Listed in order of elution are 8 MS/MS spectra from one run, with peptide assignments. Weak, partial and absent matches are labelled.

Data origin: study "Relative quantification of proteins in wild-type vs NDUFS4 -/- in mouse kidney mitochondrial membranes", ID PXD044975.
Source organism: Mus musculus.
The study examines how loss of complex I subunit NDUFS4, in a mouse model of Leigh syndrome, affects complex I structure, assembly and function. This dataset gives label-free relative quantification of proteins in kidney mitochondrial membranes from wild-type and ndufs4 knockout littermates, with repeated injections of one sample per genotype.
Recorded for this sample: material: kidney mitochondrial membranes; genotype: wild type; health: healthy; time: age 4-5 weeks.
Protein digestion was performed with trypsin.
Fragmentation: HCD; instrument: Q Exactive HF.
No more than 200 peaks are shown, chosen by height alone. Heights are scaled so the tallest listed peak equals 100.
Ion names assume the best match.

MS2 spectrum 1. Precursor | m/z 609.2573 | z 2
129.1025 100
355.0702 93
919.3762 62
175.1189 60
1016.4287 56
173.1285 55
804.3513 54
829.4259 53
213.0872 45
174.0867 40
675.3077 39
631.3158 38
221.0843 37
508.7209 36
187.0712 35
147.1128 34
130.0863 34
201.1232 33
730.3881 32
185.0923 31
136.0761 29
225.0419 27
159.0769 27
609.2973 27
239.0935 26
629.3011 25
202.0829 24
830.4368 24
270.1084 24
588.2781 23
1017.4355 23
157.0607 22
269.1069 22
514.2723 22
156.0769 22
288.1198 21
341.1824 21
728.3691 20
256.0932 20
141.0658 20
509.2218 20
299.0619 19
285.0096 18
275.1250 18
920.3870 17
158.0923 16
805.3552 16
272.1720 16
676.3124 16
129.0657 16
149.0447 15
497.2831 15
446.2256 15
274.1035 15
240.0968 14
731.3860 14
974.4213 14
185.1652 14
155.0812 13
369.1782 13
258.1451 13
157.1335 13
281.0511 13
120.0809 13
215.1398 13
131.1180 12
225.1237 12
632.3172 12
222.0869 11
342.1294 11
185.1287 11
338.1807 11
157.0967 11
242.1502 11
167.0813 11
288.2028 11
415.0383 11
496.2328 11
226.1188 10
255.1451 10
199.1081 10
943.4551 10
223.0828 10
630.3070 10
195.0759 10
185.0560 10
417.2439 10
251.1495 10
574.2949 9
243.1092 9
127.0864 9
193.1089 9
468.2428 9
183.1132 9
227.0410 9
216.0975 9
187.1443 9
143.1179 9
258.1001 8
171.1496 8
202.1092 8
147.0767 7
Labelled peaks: {"175.1189": "y(1)", "338.1807": "y(2)", "588.2781": "y(4)", "675.3077": "y(5)", "804.3513": "y(6)", "919.3762": "y(7)", "1016.4287": "y(8)", "508.7209": "y(8)²⁺", "202.0829": "b(2)", "158.0923": "y(1)-NH3", "185.0560": "b(2)-NH3", "174.0867": "a(2)", "342.1294": "internal PDE", "136.0761": "Imm-Y", "509.2218": "y(8)²⁺ M+1", "676.3124": "y(5) M+1", "805.3552": "y(6) M+1", "920.3870": "y(7) M+1", "1017.4355": "y(8) M+1"}
ID: NSPDESSYYR
Assignment confidence: 99%

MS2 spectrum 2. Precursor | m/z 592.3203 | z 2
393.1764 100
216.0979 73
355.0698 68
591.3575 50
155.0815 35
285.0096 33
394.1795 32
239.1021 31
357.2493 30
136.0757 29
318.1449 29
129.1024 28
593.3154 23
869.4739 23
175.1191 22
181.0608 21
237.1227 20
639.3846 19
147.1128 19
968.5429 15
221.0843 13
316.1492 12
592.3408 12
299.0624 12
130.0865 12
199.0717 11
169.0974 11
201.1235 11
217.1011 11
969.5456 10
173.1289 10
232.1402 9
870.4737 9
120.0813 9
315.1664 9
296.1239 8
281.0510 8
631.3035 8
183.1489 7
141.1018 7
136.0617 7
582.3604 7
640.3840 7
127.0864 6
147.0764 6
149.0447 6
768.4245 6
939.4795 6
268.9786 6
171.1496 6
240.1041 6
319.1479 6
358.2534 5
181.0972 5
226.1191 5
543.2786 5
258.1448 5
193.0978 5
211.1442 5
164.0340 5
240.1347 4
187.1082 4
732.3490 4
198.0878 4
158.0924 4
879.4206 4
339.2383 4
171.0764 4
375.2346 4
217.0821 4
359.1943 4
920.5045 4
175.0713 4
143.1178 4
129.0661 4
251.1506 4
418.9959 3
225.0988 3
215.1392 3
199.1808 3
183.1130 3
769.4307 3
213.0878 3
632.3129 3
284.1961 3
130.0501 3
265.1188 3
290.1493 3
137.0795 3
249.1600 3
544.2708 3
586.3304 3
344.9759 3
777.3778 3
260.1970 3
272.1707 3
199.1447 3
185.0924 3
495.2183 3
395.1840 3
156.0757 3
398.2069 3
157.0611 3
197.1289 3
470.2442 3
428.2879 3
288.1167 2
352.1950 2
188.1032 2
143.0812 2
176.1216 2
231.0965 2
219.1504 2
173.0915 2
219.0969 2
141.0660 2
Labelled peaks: {"147.1128": "y(1)", "260.1970": "y(2)", "357.2493": "y(3)", "428.2879": "y(4)", "582.3604": "y(6)", "639.3846": "y(7)", "768.4245": "y(8)", "869.4739": "y(9)", "968.5429": "y(10)", "216.0979": "b(2)", "315.1664": "b(3)", "129.1024": "y(1)-H2O", "130.0865": "y(1)-NH3", "339.2383": "y(3)-H2O", "198.0878": "b(2)-H2O", "199.0717": "b(2)-NH3", "398.2069": "b(4)-H2O", "188.1032": "a(2)", "226.1191": "internal PGA", "288.1167": "internal TEG", "217.1011": "b(2) M+1", "358.2534": "y(3) M+1", "640.3840": "y(7) M+1", "769.4307": "y(8) M+1", "870.4737": "y(9) M+1", "969.5456": "y(10) M+1"}
ID: SQVTEGPGAPIK
Assignment confidence: 99%

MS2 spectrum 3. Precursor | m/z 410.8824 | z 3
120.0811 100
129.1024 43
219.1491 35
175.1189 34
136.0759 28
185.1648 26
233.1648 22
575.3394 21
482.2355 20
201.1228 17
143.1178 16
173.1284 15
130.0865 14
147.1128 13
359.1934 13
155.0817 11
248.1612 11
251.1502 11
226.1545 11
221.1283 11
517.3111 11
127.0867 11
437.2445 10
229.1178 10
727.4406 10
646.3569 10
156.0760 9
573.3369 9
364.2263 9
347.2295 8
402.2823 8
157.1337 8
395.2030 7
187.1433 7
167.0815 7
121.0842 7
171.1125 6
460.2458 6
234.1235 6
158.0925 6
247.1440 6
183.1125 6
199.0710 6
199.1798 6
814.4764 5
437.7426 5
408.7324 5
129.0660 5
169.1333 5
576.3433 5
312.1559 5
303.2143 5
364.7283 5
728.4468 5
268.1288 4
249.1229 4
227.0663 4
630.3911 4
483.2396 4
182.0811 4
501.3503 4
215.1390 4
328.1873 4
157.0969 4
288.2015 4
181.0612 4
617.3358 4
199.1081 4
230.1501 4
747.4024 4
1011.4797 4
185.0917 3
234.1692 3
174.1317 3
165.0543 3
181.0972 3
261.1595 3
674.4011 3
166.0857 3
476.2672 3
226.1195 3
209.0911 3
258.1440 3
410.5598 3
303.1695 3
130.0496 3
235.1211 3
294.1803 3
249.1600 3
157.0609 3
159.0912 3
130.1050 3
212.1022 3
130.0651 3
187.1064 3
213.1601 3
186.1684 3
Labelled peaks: {"175.1189": "y(1)", "303.2143": "y(2)", "402.2823": "y(3)", "517.3111": "y(4)", "646.3569": "y(5)", "408.7324": "y(7)²⁺", "437.2445": "y(8)²⁺", "158.0925": "y(1)-NH3", "227.0663": "b(2)-H2O", "437.7426": "y(8)²⁺ M+1"}
ID: EDIGGLEDVKR
Assignment confidence: 90%

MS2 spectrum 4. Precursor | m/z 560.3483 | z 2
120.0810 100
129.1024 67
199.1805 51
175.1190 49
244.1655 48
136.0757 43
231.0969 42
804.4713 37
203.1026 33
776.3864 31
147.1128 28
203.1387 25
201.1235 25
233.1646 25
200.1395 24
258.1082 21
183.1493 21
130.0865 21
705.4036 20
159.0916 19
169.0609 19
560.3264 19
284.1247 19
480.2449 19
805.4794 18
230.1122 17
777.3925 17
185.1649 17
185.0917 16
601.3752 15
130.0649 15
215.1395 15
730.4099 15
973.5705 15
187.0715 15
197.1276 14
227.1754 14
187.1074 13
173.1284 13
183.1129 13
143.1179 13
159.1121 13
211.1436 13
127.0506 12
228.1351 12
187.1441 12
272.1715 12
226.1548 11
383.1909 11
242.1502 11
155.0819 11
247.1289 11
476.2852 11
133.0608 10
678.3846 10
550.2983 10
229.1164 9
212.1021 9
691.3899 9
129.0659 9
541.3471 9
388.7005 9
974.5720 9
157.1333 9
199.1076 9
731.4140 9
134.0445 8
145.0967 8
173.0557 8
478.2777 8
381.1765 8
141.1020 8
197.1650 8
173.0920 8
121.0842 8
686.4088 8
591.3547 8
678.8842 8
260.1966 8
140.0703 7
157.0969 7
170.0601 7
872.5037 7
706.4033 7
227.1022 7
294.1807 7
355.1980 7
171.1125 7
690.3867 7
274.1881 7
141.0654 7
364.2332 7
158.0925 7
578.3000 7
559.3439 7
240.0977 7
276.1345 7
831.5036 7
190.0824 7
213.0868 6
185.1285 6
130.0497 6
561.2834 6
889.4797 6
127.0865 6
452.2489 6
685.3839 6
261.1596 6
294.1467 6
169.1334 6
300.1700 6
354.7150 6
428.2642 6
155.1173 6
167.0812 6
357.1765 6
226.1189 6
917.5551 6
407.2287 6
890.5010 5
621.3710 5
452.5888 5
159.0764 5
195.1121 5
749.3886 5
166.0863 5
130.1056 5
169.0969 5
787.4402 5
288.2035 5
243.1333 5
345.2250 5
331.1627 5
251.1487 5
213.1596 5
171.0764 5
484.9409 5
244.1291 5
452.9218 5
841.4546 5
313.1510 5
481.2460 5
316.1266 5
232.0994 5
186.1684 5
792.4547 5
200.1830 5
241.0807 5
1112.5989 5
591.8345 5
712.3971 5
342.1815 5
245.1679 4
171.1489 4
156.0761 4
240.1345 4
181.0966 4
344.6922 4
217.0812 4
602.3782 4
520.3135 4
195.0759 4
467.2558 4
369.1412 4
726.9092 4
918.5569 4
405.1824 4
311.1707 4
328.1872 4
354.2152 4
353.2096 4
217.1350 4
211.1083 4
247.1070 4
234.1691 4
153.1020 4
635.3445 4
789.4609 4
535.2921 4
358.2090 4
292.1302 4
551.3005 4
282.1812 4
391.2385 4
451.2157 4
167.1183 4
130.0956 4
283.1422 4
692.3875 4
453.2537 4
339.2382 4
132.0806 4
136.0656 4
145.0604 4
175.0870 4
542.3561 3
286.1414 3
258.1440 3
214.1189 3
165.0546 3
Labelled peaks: {"203.1387": "y(2)", "227.1754": "b(2)", "364.2332": "b(3)", "478.2777": "b(4)", "591.3547": "b(5)", "705.4036": "b(6)", "804.4713": "b(7)", "917.5551": "b(8)", "185.1285": "y(2)-H2O", "344.6922": "b(6)-NH3²⁺", "787.4402": "b(7)-NH3", "199.1805": "a(2)", "200.1830": "a(2) M+1", "706.4033": "b(6) M+1", "805.4794": "b(7) M+1", "918.5569": "b(8) M+1"}
ID: LIHNLNVILA
Assignment confidence: 85%

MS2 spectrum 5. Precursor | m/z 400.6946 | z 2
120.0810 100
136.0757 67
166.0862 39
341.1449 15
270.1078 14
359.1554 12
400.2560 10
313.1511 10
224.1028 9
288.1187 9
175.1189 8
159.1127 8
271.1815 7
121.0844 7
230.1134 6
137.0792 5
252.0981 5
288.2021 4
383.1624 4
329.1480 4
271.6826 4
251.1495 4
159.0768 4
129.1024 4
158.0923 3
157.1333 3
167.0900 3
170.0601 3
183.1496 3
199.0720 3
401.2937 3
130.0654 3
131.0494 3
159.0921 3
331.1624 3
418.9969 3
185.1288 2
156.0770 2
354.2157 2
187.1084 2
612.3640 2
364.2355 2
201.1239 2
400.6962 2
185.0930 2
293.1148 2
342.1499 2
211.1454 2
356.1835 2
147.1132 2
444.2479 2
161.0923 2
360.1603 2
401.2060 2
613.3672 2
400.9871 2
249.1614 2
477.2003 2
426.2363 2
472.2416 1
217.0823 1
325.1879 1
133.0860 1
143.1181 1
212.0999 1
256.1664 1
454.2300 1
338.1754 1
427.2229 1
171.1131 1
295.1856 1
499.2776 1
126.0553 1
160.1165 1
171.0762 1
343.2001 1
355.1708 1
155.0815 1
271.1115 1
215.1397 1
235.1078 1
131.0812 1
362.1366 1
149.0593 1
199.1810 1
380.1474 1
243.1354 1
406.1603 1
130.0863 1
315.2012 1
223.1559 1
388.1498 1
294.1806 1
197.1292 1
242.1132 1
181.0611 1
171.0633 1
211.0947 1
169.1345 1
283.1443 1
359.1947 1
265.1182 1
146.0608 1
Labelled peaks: {"166.0862": "y(1)", "329.1480": "y(2)", "217.0823": "b(2)", "288.1187": "b(3)", "359.1554": "b(4)", "472.2416": "b(5)", "199.0720": "b(2)-H2O", "270.1078": "b(3)-H2O", "341.1449": "b(4)-H2O", "454.2300": "b(5)-H2O", "331.1624": "a(4)", "444.2479": "a(5)", "400.6962": "precursor²⁺", "131.0812": "internal SA-CO", "157.1333": "internal AI-CO", "159.0768": "internal SA", "185.1288": "internal AI", "230.1134": "internal SAA", "256.1664": "internal AAI", "343.2001": "internal SAAI", "120.0810": "Imm-F", "136.0757": "Imm-Y", "121.0844": "Imm-F M+1", "137.0792": "Imm-Y M+1", "167.0900": "y(1) M+1", "271.1115": "b(3)-H2O M+1", "342.1499": "b(4)-H2O M+1", "360.1603": "b(4) M+1"}
ID: ESAAIYF
Assignment confidence: 90%

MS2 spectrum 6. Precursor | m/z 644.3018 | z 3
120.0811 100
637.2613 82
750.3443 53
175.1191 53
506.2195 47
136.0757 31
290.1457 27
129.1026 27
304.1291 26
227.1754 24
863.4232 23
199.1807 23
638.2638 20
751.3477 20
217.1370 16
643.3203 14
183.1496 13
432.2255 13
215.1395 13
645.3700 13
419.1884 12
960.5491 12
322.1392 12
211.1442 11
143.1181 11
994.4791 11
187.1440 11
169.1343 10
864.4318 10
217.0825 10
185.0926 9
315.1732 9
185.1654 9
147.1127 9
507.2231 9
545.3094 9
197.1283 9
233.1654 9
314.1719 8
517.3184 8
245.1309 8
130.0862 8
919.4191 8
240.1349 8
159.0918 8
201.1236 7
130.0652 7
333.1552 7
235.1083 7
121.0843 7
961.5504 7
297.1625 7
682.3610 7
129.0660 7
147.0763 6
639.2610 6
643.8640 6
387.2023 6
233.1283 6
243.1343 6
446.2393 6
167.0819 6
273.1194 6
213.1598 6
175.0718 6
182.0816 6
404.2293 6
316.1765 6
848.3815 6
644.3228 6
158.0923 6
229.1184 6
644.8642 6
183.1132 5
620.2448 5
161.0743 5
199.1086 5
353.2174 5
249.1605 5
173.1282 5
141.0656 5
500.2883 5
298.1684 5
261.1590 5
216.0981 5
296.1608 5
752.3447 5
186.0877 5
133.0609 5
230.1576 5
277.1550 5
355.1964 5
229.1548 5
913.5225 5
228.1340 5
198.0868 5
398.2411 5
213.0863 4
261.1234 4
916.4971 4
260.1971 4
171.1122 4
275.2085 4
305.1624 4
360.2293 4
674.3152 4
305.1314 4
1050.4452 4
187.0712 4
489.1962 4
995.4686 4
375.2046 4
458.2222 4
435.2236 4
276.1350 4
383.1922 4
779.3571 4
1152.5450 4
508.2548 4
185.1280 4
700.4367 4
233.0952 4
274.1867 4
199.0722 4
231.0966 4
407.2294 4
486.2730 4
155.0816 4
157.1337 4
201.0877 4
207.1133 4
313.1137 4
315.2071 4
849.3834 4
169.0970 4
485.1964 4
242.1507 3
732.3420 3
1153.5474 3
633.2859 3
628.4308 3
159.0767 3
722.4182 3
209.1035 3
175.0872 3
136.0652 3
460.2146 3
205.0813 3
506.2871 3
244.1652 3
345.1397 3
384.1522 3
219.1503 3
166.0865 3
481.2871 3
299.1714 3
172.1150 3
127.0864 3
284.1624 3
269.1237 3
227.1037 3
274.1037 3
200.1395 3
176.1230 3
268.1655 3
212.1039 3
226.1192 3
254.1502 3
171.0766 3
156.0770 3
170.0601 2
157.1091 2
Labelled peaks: {"175.1191": "y(1)", "290.1457": "y(2)", "419.1884": "y(3)", "506.2195": "y(4)", "637.2613": "y(5)", "750.3443": "y(6)", "863.4232": "y(7)", "1152.5450": "y(10)", "175.0718": "b(2)", "322.1392": "b(3)", "435.2236": "b(4)", "779.3571": "b(8)", "157.1091": "y(1)-H2O", "158.0923": "y(1)-NH3", "273.1194": "y(2)-NH3", "489.1962": "y(4)-NH3", "304.1291": "b(3)-H2O", "633.2859": "b(6)-H2O", "848.3815": "b(9)-H2O", "919.4191": "b(10)-H2O", "147.0763": "a(2)", "407.2294": "a(4)", "129.0660": "internal GA", "141.0656": "internal AS-H2O", "159.0767": "internal AS", "187.1440": "internal LT-CO", "197.1283": "internal LT-H2O", "198.0868": "internal GAS-H2O", "199.0722": "internal TD-H2O", "199.1807": "internal LI-CO", "207.1133": "internal SF-CO", "215.1395": "internal LT", "216.0981": "internal GAS", "217.0825": "internal TD", "217.1370": "internal ML-CO", "227.1754": "internal LI", "233.1654": "internal FL-CO", "235.1083": "internal SF", "245.1309": "internal ML", "261.1590": "internal FL", "274.1037": "internal TDG", "345.1397": "internal TDGA", "120.0811": "Imm-F", "121.0843": "Imm-F M+1", "176.1230": "y(1) M+1", "305.1314": "b(3)-H2O M+1", "507.2231": "y(4) M+1", "638.2638": "y(5) M+1", "751.3477": "y(6) M+1", "752.3447": "y(6) M+2", "849.3834": "b(9)-H2O M+1", "864.4318": "y(7) M+1", "1153.5474": "y(10) M+1"}
ID: SSFLTDGASAMLIMSEDR
Assignment confidence: 99%

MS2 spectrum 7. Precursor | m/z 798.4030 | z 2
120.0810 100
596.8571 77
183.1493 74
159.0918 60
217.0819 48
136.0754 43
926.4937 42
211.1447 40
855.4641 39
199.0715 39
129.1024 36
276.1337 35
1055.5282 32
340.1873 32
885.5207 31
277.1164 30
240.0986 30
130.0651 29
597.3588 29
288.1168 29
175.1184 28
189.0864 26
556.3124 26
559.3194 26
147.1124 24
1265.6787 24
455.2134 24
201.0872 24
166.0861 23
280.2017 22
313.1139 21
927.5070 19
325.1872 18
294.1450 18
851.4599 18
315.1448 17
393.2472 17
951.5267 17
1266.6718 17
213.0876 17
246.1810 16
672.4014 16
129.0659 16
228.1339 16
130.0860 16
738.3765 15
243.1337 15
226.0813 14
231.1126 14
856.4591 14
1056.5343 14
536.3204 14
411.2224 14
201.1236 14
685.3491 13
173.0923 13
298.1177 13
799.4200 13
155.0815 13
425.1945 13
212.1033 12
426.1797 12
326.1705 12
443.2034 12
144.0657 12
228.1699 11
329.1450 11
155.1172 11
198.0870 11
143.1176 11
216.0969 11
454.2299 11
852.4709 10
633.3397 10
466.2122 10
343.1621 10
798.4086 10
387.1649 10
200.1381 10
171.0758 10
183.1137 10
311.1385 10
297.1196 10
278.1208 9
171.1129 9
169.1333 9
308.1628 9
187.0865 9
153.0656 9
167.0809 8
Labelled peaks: {"147.1124": "y(1)", "246.1810": "y(2)", "393.2472": "y(3)", "556.3124": "y(4)", "685.3491": "y(5)", "855.4641": "y(7)", "926.4937": "y(8)", "1055.5282": "y(9)", "1265.6787": "y(11)", "633.3397": "y(11)²⁺", "217.0819": "b(2)", "129.1024": "y(1)-H2O", "130.0860": "y(1)-NH3", "228.1699": "y(2)-H2O", "199.0715": "b(2)-H2O", "313.1139": "b(3)-H2O", "189.0864": "a(2)", "325.1872": "internal NPL", "340.1873": "internal PLE", "411.2224": "internal PLEA", "454.2299": "internal NPLE", "120.0810": "Imm-F", "136.0754": "Imm-Y", "1056.5343": "y(9) M+1", "1266.6718": "y(11) M+1"}
ID: DTNPLEAGLEYFVK
Assignment confidence: 99%

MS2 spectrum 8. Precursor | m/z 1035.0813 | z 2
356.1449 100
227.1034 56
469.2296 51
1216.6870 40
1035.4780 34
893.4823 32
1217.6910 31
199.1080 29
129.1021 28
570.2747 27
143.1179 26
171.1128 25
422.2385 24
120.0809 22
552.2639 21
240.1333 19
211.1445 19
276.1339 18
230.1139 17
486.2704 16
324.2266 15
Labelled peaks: {"422.2385": "y(3)", "893.4823": "y(7)", "1216.6870": "y(10)", "171.1128": "b(2)", "276.1339": "y(2)-H2O", "143.1179": "a(2)", "324.2266": "internal LLP", "356.1449": "internal PEE", "469.2296": "internal LPEE", "486.2704": "internal TQKQ", "570.2747": "internal PEELT", "120.0809": "Imm-F", "1217.6910": "y(10) M+1"}
ID: GLLPEELTPLILETQKQF
Assignment confidence: 60%